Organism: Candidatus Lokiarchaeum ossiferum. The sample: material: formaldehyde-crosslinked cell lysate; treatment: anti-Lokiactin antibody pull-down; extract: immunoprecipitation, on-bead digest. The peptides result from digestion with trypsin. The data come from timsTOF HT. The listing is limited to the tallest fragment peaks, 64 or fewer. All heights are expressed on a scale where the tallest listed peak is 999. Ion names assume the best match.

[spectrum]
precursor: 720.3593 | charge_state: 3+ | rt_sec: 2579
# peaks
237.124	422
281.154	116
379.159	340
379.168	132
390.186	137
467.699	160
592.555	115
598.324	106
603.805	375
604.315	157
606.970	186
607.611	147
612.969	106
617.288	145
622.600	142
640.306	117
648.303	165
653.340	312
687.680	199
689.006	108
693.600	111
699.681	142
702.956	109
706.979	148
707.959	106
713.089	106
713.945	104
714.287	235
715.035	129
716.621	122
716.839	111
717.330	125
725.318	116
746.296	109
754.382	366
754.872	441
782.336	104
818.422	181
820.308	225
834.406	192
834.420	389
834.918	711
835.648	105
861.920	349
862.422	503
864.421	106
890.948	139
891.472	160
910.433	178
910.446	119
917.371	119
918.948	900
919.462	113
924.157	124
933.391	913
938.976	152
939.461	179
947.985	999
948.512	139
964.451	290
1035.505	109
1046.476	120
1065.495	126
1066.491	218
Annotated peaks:
y5: 648.30
y8: 964.45
y9: 1065.50
y11++: 640.31
y15++: 834.42
y16++: 890.95
y17++: 947.99
b3: 379.16
y17-H2O++: 938.98
y17-NH3++: 939.46
b8-H2O: 862.42
a2: 237.12
y15++ 13C: 834.92
Shortlist:
* TYNLSSTLTLTSTQYNSHK (fairly high)
Modified residues: none; Monoisotopic mass: 2158.0542 Da; Intensity explained: 32%; Backbone bonds with an ion: 7 of 18; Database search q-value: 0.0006; Order taken from the database: T1-Y2, S5-L8, T9-L10, S12-Q14, Y15-K19